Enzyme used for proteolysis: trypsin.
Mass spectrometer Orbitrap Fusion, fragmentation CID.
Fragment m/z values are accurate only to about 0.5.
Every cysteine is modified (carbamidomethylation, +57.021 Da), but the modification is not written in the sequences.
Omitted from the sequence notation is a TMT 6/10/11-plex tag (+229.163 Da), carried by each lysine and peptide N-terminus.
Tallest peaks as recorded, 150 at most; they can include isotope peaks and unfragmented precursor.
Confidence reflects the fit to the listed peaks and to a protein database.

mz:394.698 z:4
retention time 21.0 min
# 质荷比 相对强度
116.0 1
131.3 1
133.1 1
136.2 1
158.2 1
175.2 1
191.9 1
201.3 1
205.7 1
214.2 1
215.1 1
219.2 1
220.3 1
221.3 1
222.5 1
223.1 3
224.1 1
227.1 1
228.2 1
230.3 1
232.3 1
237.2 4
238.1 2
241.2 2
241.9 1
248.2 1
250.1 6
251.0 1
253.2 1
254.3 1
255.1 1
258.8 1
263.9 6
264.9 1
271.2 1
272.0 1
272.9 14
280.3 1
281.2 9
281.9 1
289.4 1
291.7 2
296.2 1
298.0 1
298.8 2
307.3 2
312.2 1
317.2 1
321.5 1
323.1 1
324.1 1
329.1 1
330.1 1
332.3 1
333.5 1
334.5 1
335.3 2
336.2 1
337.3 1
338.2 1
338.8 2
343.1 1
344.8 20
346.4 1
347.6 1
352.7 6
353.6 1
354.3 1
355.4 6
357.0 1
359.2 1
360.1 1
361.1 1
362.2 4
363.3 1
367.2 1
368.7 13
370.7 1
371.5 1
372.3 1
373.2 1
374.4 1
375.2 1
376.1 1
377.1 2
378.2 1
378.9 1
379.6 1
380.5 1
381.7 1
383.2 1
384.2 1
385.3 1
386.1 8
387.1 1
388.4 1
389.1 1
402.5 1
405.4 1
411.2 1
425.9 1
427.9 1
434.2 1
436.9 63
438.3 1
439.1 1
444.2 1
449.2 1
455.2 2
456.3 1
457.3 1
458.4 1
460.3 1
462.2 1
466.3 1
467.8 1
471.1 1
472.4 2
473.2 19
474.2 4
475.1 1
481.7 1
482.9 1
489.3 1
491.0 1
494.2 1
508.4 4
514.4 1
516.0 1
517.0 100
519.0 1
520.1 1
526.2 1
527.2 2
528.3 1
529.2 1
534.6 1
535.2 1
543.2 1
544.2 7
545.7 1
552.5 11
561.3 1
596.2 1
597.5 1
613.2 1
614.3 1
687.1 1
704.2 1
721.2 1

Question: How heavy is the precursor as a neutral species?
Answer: Neutral mass = 4 × (m/z − 1.00728) = 1574.763 Da.

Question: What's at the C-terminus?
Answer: R = arginine.

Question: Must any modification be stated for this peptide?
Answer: No, none to report.

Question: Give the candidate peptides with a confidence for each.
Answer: DQACYIFHHR
Confidence in the match: very strong

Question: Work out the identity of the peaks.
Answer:
mz,ion
355.4,y5^2+
436.9,y6^2+
291.7,y6^3+
517.0,y7^2+
552.5,y8^2+
368.7,y8^3+
473.2,b2
544.2,b3
272.9,b3^2+
527.2,b3-17
474.2,b2 isotope
528.3,b3-17 isotope

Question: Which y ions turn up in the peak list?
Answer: y5, y6, y7 and y8.

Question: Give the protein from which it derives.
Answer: Large ribosomal subunit protein mL37 (MRPL37, Q9BZE1), residues 101 to 110.

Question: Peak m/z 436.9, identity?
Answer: At m/z 436.9: y6^2+, corresponding to the last 6 residues (YIFHHR), charge 2+.